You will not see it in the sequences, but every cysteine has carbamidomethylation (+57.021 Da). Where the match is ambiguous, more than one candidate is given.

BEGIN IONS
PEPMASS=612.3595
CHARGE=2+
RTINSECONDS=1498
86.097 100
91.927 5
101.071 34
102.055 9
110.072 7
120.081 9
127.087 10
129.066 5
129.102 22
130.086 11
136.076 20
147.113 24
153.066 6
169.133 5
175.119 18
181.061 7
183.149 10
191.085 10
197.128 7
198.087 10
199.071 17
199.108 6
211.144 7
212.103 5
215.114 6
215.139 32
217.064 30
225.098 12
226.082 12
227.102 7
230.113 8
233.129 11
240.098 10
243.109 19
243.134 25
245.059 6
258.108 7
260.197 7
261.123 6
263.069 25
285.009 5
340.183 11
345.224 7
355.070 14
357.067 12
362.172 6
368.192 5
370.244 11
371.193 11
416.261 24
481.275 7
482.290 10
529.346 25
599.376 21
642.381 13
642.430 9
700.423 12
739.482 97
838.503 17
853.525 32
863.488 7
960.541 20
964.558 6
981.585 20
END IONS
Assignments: imm(L/I) = 86.097 | imm(Q) = 101.071 | imm(E) = 102.055 | y1 = 175.119 | internal PI-28 = 183.149 | internal PI = 211.144 | internal NP = 212.103 | internal QN-28 = 215.114 | a2 = 215.139 | internal EQ-28 = 230.113 | internal EQ-18 = 240.098 | internal QN = 243.109 | b2 = 243.134 | internal EQ = 258.108 | y3 = 345.224 | y7^2+ = 370.244 | b3 = 371.193 | y4 = 416.261 | y5 = 529.346 | y6 = 642.430 | y7 = 739.482 | y8 = 853.525 | y9-17 = 964.558 | y9 = 981.585
Hits:
1. IEQNPIIAAVR - 0.99
Elemental formula: C54H94N16O16; Precursor error: +0.9 ppm; Intensity explained: 54%; Bonds covered: 8 of 10; Protein: Glycerol-3-phosphate responsive antiterminator, GlpP (Cst_c08150, L7VM46); Protein positions: 10-20; Observed mass: 1222.704 Da

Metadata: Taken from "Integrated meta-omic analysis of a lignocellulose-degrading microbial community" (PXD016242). Protein digestion was performed with trypsin. Instrument = Q Exactive; fragmentation = HCD.